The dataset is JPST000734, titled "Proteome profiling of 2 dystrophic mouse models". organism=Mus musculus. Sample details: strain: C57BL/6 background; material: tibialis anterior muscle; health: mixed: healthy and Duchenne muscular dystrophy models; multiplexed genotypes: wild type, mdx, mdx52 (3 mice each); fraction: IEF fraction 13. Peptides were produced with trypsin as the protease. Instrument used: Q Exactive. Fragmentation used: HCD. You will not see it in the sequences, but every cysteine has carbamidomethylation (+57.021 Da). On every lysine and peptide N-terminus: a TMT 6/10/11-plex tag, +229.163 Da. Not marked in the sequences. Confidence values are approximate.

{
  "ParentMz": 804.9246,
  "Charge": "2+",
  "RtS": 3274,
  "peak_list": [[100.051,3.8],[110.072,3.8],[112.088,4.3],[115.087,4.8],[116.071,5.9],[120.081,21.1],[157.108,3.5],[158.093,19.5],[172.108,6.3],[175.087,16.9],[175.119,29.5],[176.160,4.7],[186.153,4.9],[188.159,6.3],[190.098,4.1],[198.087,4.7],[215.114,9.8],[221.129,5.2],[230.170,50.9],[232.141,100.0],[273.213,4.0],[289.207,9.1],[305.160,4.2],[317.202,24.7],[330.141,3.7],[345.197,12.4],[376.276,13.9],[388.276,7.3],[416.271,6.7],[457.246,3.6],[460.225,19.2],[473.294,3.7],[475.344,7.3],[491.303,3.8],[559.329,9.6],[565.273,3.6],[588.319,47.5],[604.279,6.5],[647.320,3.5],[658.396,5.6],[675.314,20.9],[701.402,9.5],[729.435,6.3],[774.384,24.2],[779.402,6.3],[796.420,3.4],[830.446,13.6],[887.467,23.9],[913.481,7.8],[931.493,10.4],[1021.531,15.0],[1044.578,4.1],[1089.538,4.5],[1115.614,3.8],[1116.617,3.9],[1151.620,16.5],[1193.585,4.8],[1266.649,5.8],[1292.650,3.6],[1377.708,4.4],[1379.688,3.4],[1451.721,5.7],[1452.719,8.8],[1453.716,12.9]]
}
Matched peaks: 175.119 (y1) | 232.141 (y2) | 565.273 (y5) | 779.402 (y7) | 1021.531 (y9) | 1193.585 (y11) | 1292.650 (y12) | 317.202 (b1) | 416.271 (b2) | 473.294 (b3) | 588.319 (b4) | 701.402 (b5) | 830.446 (b6) | 931.493 (b7) | 1044.578 (b8) | 1115.614 (b9) | 1377.708 (b11) | 157.108 (y1-H2O) | 158.093 (y1-NH3) | 215.114 (y2-NH3) | 330.141 (y3-NH3) | 913.481 (b7-H2O) | 289.207 (a1) | 388.276 (a2) | 796.420 (precursor-NH3 2+) | 112.088 (imm R-NH3) | 120.081 (imm F) | 230.170 (tag ion) | 1116.617 (b9 13C)
Proposed peptide: SVGDLETLAFDGR
Reliability: 0.99
Modified residues: only the fixed ones; Monoisotopic mass: 1607.8358 Da; Precursor mass error: -0.7 ppm; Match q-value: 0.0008; Protein: Agrin (Agrn, A2ASQ1); Taxon: Mus musculus; Precursor neutral mass: 1607.835 Da